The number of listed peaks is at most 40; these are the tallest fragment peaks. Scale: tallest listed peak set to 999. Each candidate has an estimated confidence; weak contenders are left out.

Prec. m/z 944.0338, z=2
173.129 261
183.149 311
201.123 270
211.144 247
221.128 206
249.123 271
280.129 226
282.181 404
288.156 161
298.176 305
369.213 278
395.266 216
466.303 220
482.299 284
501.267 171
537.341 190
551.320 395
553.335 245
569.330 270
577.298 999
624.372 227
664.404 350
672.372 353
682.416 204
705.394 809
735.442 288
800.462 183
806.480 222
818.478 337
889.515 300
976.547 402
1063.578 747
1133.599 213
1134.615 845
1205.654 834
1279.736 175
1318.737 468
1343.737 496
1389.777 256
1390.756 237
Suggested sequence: TVSPLALAASSAIKPVTFN - near certain
Modifications: none
Molecular formula: C86H143N21O26
Theoretical neutral mass: 1886.0513 Da
Cleavages seen: 13 of 18
Observed mass: 1886.053 Da
Peptide ends: one end was not made by the enzyme
Order not shown by the fragments: T1-V2, P4-L5, P15-T17, F18-N19
Ions assigned: 173.129 a2; 183.149 PL-CO internal; 201.123 b2; 211.144 PL internal; 221.128 TF-CO internal; 249.123 TF internal; 280.129 y2; 282.181 PLA internal; 288.156 b3; 298.176 SPL internal; 369.213 SPLA internal; 395.266 PLAL internal; 466.303 PLALA internal; 537.341 PLALAA internal; 551.320 b6-H2O; 569.330 b6; 577.298 y5; 664.404 b7-H2O; 682.416 b7; 705.394 y6; 735.442 b8-H2O; 800.462 y16++; 806.480 b9-H2O; 818.478 y7; 889.515 y8; 976.547 y9; 1063.578 y10; 1134.615 y11; 1205.654 y12; 1318.737 y13; 1389.777 y14

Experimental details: The sample: organism: Synechococcus; treatment: cyanophage infection. Cleavage enzyme: trypsin. Mass spectrometer Q Exactive, fragmentation HCD.